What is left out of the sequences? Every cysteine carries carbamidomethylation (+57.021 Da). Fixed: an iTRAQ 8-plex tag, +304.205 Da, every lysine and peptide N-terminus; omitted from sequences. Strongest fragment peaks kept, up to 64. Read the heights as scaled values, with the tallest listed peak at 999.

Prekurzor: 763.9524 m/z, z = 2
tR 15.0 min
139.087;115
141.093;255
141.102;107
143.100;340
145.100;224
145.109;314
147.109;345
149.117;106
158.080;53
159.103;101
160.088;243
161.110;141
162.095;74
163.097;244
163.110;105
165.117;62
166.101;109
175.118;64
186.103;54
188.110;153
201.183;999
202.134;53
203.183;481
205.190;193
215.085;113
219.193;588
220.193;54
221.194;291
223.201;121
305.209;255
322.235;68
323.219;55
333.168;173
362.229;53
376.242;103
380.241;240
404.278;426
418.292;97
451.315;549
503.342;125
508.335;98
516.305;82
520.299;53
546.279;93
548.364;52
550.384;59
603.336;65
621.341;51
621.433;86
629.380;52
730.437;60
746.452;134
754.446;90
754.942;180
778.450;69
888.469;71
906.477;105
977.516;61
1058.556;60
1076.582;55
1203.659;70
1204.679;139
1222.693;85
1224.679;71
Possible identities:
* GSATVADAVK - very likely
Chemical formula: C52[13C]14H115N17[15N]2O21
Precursor mass error: -1.5 ppm
Cleavages seen: 6 of 9
Fragment annotation: 305.209 = whole tag | 362.229 = b1 | 451.315 = y1 | 520.299 = b3 | 550.384 = y2 | 603.336 = b4-H2O | 621.341 = b4 | 754.942 = parent-H2O²⁺ | 888.469 = b7-H2O | 906.477 = b7 | 977.516 = b8 | 1076.582 = b9

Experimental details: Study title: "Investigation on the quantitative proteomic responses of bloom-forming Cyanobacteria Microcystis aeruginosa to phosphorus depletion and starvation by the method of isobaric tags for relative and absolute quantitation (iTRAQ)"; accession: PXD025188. Derived from Microcystis aeruginosa. Sample details: strain: FACHB-905; material: cells; medium: BG-11 with varied phosphorus; time: 7 days; mixed conditions: phosphorus 5.4 mg/L (2 replicates), 0.054 mg/L (3 replicates), 0 mg/L (3 replicates); fraction: SCX fraction 7. Proteins were subjected to digestion with trypsin. Note that the data were acquired on Q Exactive HF with HCD fragmentation.